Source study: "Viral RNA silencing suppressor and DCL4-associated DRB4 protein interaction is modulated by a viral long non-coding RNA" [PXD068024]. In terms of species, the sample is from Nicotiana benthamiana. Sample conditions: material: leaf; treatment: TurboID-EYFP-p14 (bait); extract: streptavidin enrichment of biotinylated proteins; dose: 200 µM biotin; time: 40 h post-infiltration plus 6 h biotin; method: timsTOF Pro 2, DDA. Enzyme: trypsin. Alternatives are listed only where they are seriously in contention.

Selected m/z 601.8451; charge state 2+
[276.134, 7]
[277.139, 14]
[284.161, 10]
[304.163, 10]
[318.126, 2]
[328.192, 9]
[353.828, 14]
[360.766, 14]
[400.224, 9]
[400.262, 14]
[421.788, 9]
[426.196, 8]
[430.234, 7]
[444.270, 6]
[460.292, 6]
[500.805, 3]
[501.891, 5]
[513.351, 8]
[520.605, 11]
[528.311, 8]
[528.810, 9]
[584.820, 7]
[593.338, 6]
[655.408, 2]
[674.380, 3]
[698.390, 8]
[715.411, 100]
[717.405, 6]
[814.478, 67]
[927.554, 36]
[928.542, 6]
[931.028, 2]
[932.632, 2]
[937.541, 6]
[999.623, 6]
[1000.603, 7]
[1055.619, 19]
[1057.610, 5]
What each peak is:
715.411	y6
814.478	y7
927.554	y8
1055.619	y10
400.262	y3
528.810	y10^2+i
528.311	y10^2
513.351	y4
698.390	y6-NH3
276.134	b3
593.338	prec-NH3^2
Proposed peptide: FGALVDSLKPR
Posterior probability: 99%
Alternatives: none close
Mods: none
Molecular formula: C55H91N15O15
Cleavages seen: 6 of 10